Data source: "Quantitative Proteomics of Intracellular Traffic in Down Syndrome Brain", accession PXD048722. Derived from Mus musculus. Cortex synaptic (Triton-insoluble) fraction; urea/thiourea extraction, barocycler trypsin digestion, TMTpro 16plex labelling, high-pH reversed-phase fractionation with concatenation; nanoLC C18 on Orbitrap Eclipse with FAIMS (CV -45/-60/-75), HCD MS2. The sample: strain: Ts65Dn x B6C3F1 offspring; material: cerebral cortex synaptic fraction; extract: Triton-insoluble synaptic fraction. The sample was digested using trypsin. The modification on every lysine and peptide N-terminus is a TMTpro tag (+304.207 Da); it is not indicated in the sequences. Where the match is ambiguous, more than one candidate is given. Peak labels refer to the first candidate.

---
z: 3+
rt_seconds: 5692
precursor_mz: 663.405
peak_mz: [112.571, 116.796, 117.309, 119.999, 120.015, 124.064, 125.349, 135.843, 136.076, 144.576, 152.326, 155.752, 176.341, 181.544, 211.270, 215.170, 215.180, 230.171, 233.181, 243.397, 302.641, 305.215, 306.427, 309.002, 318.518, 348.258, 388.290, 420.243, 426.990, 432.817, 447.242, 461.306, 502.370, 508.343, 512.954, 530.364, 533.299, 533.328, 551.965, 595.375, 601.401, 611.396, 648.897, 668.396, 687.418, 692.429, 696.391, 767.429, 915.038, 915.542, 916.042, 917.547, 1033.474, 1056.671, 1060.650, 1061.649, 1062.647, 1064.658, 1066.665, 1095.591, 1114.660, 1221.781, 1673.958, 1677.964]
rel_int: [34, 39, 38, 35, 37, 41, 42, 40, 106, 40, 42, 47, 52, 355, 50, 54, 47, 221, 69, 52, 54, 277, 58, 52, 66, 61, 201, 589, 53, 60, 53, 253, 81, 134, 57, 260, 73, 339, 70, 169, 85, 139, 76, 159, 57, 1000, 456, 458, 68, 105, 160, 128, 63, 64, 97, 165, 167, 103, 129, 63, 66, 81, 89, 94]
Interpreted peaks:
y_2	508.343
y_3	595.375
y_4	692.429
y_6	1221.781
y_6^2	611.396
b_1	420.243
b_2	533.328
b_3	696.391
b_4	767.429
b_6^2	648.897
a_3	668.396
int PK-CO	502.370
int PK	530.364
int APK	601.401
immonium Y	136.076
intact tag	305.215
Rank 1: DLYAPKPSGK
ID confidence: very high, 99%
PTMs: only the fixed ones
Theoretical neutral mass: 1987.1924 Da
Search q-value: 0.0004
Stretches of unproven order: P5-K6, G9-K10